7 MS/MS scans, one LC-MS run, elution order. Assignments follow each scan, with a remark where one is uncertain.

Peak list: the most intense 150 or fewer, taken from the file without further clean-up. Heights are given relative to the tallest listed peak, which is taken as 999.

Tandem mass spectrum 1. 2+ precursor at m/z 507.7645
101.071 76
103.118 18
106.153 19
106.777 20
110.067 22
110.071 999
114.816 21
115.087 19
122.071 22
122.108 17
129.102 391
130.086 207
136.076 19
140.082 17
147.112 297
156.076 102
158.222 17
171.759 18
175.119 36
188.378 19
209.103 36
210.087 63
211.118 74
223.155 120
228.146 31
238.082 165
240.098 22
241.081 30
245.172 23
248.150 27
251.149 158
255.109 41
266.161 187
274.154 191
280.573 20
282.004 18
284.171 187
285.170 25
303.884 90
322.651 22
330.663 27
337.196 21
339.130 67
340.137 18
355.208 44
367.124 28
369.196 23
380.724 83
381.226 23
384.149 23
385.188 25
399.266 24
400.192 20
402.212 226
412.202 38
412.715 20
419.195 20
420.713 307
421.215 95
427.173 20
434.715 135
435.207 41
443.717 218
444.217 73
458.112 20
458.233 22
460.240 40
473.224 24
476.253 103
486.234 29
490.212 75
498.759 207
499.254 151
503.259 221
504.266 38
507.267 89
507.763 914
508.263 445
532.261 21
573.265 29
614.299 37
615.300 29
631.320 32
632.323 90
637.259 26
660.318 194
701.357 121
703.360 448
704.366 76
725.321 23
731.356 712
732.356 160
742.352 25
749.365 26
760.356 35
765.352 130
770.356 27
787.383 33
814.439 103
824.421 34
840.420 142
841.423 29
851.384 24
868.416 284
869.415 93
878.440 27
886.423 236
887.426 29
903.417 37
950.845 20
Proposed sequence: ARW[+3.9949]NQAHK (confidence 90%)
Peak annotations:
101.071: imm(Q)
110.071: imm(H)
129.102: y1-18
130.086: y1-17
147.112: y1
209.103: int. AH
211.118: b2-17
228.146: b2
266.161: y2-18
284.171: y2
330.663: b5^2
337.196: y3-18
355.208: y3
434.715: b7^2
498.759: precursor-18^2
499.254: precursor-17^2
504.266: a4
507.763: precursor^2
508.263: precursor^2 isotope
532.261: b4
632.323: a5
660.318: b5
703.360: a6
704.366: a6 isotope
731.356: b6
732.356: b6 isotope
770.356: y6-17
787.383: y6
840.420: a7
841.423: a7 isotope
851.384: b7-17
868.416: b7
869.415: b7 isotope

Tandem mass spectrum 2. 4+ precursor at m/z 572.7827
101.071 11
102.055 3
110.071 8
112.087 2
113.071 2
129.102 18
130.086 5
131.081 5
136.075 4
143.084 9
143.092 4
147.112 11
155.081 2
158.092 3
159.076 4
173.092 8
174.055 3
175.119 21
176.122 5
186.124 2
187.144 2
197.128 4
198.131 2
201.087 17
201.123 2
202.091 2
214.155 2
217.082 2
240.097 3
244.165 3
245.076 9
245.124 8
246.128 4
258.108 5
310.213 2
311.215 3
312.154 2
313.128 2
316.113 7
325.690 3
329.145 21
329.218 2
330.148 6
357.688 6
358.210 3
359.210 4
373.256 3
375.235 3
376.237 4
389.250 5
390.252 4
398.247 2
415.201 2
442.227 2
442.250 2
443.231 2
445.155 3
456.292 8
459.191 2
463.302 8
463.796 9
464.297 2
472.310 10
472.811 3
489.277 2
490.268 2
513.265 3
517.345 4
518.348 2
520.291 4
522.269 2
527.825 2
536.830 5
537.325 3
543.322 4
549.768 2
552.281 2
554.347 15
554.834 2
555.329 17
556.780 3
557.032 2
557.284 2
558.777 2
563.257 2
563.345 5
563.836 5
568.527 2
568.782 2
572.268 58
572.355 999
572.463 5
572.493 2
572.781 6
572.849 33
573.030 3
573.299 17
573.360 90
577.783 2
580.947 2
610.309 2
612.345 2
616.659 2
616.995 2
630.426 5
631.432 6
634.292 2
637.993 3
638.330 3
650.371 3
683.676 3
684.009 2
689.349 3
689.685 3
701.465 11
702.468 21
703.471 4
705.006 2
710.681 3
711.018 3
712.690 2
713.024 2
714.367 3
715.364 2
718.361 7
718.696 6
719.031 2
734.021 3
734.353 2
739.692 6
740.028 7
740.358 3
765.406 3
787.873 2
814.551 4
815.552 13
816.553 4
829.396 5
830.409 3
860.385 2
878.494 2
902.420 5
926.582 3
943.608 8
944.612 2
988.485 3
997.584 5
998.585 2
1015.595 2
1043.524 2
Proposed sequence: ASW[+31.9898]TRPEKQETLDGHM[+15.9949]VVR (confidence 85%); else other (confidence 15%)
Peak annotations:
101.071: imm(Q)
102.055: imm(E)
110.071: imm(H)
112.087: imm(R-17)
131.081: a2
158.092: y1-17
159.076: b2
175.119: y1
176.122: y1 isotope
325.690: y6-64^2
357.688: y6^2
373.256: y3
415.201: y7^2
456.292: y4-64
490.268: y9-64^2
513.265: y9-18^2
520.291: y4
522.269: y9^2
549.768: b9-18^2
552.281: y14^3
556.780: precursor-64^4
557.032: precursor-64^4 isotope
557.284: precursor-64^4 2nd isotope
558.777: b9^2
568.527: precursor-17^4
568.782: precursor-17^4 isotope
572.781: precursor^4
573.030: precursor^4 isotope
577.783: y10-18^2
634.292: b5
637.993: y16^3
638.330: y16^3 isotope
650.371: y6-64
710.681: y17^3
711.018: y17^3 isotope
714.367: y6
739.692: y18^3
740.028: y18^3 isotope
740.358: y18^3 2nd isotope
787.873: b13^2
829.396: y7
860.385: b7
988.485: b8
1043.524: y9

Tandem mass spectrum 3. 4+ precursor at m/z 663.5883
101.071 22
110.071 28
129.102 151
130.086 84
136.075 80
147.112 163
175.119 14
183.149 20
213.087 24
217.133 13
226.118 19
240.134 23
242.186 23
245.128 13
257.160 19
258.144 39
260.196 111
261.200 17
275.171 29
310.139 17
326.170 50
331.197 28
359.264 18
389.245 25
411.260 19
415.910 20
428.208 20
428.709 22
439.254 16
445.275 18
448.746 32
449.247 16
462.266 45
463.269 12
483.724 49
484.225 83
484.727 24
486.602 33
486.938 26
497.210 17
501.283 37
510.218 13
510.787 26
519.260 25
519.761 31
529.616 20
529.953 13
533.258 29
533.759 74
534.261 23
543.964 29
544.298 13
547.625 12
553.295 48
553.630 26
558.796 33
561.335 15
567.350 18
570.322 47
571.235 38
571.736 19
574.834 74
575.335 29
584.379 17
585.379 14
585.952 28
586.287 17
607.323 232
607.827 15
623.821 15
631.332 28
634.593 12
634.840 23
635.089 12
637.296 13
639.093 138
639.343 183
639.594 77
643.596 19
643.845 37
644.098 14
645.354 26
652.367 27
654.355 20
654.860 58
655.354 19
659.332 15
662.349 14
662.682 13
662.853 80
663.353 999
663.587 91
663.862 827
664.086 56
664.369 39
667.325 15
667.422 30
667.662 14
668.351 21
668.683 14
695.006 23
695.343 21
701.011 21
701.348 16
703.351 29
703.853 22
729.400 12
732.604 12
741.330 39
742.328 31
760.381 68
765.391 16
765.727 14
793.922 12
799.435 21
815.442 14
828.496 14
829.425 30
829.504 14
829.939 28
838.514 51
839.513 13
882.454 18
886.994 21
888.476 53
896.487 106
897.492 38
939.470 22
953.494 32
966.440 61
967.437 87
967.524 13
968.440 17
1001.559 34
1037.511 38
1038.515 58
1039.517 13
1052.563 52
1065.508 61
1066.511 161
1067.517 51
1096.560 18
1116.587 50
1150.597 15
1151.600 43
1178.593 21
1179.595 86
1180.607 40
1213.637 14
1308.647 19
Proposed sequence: RKLRPGS[+79.9663]GGEKPPDEAPFTYQLK (confidence 75%); else other (confidence 25%)
Peak annotations:
101.071: imm(Q)
129.102: y1-18
130.086: y1-17
136.075: imm(Y)
147.112: y1
242.186: y2-18
260.196: y2
261.200: y2 isotope
310.139: int. PPD
389.245: b7-98^2
448.746: y7^2
449.247: y7^2 isotope
510.218: int. PPDEA
510.787: b10-98^2
519.260: b14^3
574.834: b11-98^2
575.335: b11-98^2 isotope
585.952: b16^3
586.287: b16^3 isotope
623.821: b11^2
637.296: int. PFTYQ
639.093: precursor-98^4
639.343: precursor-98^4 isotope
639.594: precursor-98^4 2nd isotope
652.367: y5
659.332: precursor-17^4
663.587: precursor^4
667.325: b18^3
667.662: b18^3 isotope
701.011: b19^3
701.348: b19^3 isotope
703.351: y12^2
703.853: y12^2 isotope
729.400: b14-98^2
793.922: b15-98^2
799.435: y6
896.487: y7
897.492: y7 isotope
967.524: y8
1096.560: y9
1308.647: y11

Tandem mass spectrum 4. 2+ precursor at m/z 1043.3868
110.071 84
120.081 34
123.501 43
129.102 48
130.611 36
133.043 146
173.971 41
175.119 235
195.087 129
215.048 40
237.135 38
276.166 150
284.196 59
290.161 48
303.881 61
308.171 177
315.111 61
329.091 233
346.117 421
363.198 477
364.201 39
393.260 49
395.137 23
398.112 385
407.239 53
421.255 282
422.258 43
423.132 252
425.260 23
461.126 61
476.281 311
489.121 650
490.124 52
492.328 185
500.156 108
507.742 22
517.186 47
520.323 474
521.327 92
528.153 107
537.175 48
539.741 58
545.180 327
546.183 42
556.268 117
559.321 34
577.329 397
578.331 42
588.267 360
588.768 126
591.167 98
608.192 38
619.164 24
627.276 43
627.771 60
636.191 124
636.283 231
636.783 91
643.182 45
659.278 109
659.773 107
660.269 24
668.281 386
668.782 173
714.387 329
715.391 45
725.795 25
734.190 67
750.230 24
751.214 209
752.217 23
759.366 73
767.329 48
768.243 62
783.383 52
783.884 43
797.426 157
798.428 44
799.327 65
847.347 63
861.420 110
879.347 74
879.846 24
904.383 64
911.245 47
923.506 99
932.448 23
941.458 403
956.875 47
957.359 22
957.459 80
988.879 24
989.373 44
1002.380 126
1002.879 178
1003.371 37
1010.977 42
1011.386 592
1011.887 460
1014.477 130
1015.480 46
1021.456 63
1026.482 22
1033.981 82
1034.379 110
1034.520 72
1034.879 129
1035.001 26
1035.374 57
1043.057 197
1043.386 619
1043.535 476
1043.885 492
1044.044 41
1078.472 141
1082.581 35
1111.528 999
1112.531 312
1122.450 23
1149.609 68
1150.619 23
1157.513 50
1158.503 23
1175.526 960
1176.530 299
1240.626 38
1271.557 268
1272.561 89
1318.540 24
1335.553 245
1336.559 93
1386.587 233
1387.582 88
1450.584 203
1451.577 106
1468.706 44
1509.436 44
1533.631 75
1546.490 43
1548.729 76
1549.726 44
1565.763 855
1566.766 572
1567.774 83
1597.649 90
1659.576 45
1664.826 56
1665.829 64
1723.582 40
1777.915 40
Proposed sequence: C[+39.9949]ANC[+57.0215]FDC[+57.0215]PGC[+57.0215]M[+15.9949]HTLSTR (confidence 75%); else other (confidence 25%)
Peak annotations:
110.071: imm(H)
120.081: imm(F)
133.043: imm(C(cam))
175.119: y1
215.048: b2
276.166: y2
315.111: int. C[+57.0215]PG
329.091: b3
346.117: int. ANC[+57.0215]
363.198: y3
364.201: y3 isotope
423.132: int. C[+57.0215]FD
461.126: a4
476.281: y4
489.121: b4
490.124: b4 isotope
507.742: y9-64^2
537.175: int. NC[+57.0215]FD
539.741: y9^2
556.268: y10-64^2
559.321: y5-18
577.329: y5
578.331: y5 isotope
588.267: y10^2
588.768: y10^2 isotope
608.192: a5
619.164: b5-17
636.191: b5
636.283: y11-64^2
636.783: y11-64^2 isotope
659.278: y11-18^2
668.281: y11^2
668.782: y11^2 isotope
714.387: y6
715.391: y6 isotope
725.795: y12^2
734.190: b6-17
751.214: b6
752.217: b6 isotope
767.329: y13-64^2
797.426: y7-64
798.428: y7-64 isotope
799.327: y13^2
847.347: y14-64^2
861.420: y7
879.347: y14^2
879.846: y14^2 isotope
911.245: b7
957.459: y8-64
1011.386: precursor-64^2
1011.887: precursor-64^2 isotope
1014.477: y9-64
1015.480: y9-64 isotope
1021.456: y8
1034.379: precursor-18^2
1034.879: precursor-18^2 isotope
1035.374: precursor-18^2 2nd isotope
1043.386: precursor^2
1043.885: precursor^2 isotope
1078.472: y9
1111.528: y10-64
1112.531: y10-64 isotope
1157.513: y10-18
1175.526: y10
1176.530: y10 isotope
1271.557: y11-64
1272.561: y11-64 isotope
1318.540: y11-17
1335.553: y11
1336.559: y11 isotope
1386.587: y12-64
1387.582: y12-64 isotope
1450.584: y12
1451.577: y12 isotope
1509.436: b12
1546.490: b13-64
1597.649: y13
1659.576: b14-64
1723.582: b14

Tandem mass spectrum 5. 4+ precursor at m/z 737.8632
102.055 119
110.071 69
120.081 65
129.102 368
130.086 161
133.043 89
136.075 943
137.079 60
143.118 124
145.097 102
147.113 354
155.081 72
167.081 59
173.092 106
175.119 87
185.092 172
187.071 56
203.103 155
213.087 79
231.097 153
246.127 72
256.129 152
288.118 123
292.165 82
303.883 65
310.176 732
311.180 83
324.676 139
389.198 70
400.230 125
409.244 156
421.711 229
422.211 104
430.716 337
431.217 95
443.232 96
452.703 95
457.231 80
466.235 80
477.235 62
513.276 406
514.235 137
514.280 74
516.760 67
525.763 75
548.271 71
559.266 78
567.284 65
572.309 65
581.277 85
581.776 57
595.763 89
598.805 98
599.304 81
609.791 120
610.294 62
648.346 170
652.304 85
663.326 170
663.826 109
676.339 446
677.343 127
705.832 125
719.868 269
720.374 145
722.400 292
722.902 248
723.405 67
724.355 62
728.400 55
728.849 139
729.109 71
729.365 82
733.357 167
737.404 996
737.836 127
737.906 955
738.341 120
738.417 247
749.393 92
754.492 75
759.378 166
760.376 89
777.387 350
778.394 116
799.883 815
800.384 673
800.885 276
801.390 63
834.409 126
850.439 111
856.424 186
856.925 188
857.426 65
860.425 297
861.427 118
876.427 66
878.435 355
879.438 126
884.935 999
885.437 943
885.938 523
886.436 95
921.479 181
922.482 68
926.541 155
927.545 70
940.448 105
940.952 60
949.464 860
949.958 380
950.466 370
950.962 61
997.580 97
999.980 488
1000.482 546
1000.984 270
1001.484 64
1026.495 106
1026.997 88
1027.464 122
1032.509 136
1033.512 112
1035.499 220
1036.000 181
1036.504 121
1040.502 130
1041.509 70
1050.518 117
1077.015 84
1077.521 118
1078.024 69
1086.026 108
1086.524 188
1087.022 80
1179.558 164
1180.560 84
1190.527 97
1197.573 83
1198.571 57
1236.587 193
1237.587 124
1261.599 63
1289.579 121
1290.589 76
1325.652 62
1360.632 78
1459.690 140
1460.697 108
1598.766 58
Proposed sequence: VREQYTTATEGIC[+57.0215]IERPENQYVYK via the M+1 peak (confidence 99%)
Peak annotations:
102.055: imm(E)
120.081: b2-17^2
129.102: y1-18
130.086: y1-17
133.043: imm(C(cam))
136.075: imm(Y)
137.079: imm(Y) isotope
145.097: int. TA-28
147.113: y1
155.081: int. TA-18
173.092: int. TA
185.092: int. TT-18
187.071: int. EG
203.103: int. TT
213.087: int. TE-18
231.097: int. TE
288.118: int. TEG
292.165: y2-18
310.176: y2
311.180: y2 isotope
389.198: b6^2
409.244: y3
430.716: b7-18^2
431.217: b7-18^2 isotope
466.235: b8-18^2
513.276: b4
514.280: b4 isotope
516.760: b9-18^2
525.763: b9^2
559.266: int. C[+57.0215]IER
572.309: y4
581.277: b10-18^2
581.776: b10-18^2 isotope
598.805: y9^2
599.304: y9^2 isotope
609.791: b11-18^2
610.294: b11-18^2 isotope
648.346: a5
663.326: y10^2
663.826: y10^2 isotope
676.339: b5
677.343: b5 isotope
719.868: y11^2
720.374: y11^2 isotope
724.355: y18^3
733.357: precursor-17^4
749.393: a6
759.378: b6-18
760.376: b6-18 isotope
777.387: b6
778.394: b6 isotope
799.883: y12^2
800.384: y12^2 isotope
800.885: y12^2 2nd isotope
801.390: y12^2 3rd isotope
850.439: a7
856.424: y13^2
856.925: y13^2 isotope
857.426: y13^2 2nd isotope
860.425: b7-18
861.427: b7-18 isotope
878.435: b7
879.438: b7 isotope
884.935: y14^2
885.437: y14^2 isotope
885.938: y14^2 2nd isotope
886.436: y14^2 3rd isotope
921.479: a8
922.482: a8 isotope
940.448: y15-18^2
940.952: y15-18^2 isotope
949.464: b8
950.466: b8 isotope
999.980: y16^2
1000.482: y16^2 isotope
1000.984: y16^2 2nd isotope
1001.484: y16^2 3rd isotope
1026.495: y17-18^2
1026.997: y17-18^2 isotope
1032.509: b9-18
1033.512: b9-18 isotope
1035.499: y17^2
1036.000: y17^2 isotope
1036.504: y17^2 2nd isotope
1040.502: y8
1041.509: y8 isotope
1050.518: b9
1077.015: y18-18^2
1077.521: y18-18^2 isotope
1078.024: y18-18^2 2nd isotope
1086.026: y18^2
1086.524: y18^2 isotope
1087.022: y18^2 2nd isotope
1179.558: b10
1180.560: b10 isotope
1236.587: b11
1237.587: b11 isotope
1325.652: y10
1598.766: y12

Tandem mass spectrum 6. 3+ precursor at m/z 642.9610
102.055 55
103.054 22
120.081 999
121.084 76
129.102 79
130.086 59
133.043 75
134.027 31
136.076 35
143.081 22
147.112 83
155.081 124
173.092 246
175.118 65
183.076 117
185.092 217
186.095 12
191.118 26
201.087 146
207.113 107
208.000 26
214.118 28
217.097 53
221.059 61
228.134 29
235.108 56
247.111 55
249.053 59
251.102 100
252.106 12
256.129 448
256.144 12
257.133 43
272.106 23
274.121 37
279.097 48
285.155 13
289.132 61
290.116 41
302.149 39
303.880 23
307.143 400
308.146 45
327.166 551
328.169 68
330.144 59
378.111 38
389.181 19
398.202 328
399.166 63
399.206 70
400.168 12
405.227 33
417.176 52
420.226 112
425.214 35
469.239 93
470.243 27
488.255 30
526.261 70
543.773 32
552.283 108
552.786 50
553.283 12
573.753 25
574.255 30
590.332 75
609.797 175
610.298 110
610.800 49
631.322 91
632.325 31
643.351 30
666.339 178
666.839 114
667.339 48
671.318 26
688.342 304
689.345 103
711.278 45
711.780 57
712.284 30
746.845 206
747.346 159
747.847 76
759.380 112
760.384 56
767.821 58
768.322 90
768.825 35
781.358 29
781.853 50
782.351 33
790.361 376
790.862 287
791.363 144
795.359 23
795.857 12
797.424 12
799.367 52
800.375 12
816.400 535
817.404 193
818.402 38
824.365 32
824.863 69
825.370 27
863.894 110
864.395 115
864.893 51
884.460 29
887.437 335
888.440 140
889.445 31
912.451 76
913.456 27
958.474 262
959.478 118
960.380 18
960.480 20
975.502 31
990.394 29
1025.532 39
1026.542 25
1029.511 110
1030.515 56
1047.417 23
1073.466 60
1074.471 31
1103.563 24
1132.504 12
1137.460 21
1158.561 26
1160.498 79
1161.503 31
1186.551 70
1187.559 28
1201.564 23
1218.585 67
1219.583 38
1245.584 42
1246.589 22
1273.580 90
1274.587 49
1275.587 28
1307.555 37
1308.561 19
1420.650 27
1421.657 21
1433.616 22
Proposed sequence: unidentified

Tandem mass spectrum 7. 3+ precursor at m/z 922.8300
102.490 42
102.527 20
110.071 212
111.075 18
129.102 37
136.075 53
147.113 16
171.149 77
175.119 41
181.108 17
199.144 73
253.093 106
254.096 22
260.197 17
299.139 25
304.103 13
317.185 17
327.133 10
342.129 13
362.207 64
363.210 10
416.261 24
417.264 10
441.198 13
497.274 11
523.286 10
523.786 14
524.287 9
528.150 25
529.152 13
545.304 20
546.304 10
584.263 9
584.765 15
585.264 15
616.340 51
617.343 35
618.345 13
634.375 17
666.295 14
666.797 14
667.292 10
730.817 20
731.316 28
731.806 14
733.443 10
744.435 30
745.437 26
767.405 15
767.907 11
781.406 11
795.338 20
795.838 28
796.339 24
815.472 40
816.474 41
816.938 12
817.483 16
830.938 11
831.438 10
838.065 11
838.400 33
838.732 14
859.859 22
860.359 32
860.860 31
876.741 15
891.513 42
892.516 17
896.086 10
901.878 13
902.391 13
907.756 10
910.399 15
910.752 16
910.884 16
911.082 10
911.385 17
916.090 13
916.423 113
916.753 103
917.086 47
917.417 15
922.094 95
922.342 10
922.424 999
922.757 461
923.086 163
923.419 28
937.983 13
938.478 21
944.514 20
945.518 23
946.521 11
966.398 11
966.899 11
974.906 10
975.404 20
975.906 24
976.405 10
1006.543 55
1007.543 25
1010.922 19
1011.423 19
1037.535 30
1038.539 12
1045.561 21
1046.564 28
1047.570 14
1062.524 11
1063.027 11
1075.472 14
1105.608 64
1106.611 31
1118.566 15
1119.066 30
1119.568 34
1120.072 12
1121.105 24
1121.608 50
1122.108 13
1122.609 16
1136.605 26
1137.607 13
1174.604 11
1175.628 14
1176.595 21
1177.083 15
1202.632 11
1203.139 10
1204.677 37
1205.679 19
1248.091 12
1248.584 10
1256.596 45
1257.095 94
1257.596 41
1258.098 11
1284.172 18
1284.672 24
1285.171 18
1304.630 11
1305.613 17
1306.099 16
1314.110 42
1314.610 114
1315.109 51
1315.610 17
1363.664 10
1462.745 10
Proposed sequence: VVYYPTRGGKPDEVVVDGTVSSTVLK via the M+1 peak (confidence 99%)
Peak annotations:
129.102: y1-18
136.075: imm(Y)
147.113: y1
171.149: a2
199.144: b2
260.197: y2
342.129: int. PDE
362.207: b3
363.210: b3 isotope
441.198: int. PDEV
634.375: y6
733.443: y7
781.406: b14^2
816.474: y8-18
817.483: y8-18 isotope
830.938: b15^2
831.438: b15^2 isotope
891.513: y9
892.516: y9 isotope
937.983: b17^2
938.478: b17^2 isotope
1006.543: y10
1007.543: y10 isotope
1105.608: y11
1106.611: y11 isotope
1121.105: y22^2
1121.608: b10
1122.609: b10 isotope
1202.632: y23^2
1203.139: y23^2 isotope
1204.677: y12
1205.679: y12 isotope
1284.172: y24^2
1284.672: y24^2 isotope
1285.171: y24^2 2nd isotope

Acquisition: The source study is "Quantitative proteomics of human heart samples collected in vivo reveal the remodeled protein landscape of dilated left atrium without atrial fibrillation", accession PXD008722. The specimen is from Homo sapiens. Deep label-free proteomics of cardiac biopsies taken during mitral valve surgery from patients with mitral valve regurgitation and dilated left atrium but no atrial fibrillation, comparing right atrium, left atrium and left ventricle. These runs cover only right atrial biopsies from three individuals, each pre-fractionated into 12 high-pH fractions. Conditions of this sample: material: right atrium biopsy; clinical group: mitral valve regurgitation; fraction: 11. For digestion, trypsin was used. MS/MS on Q Exactive, fragmentation by HCD.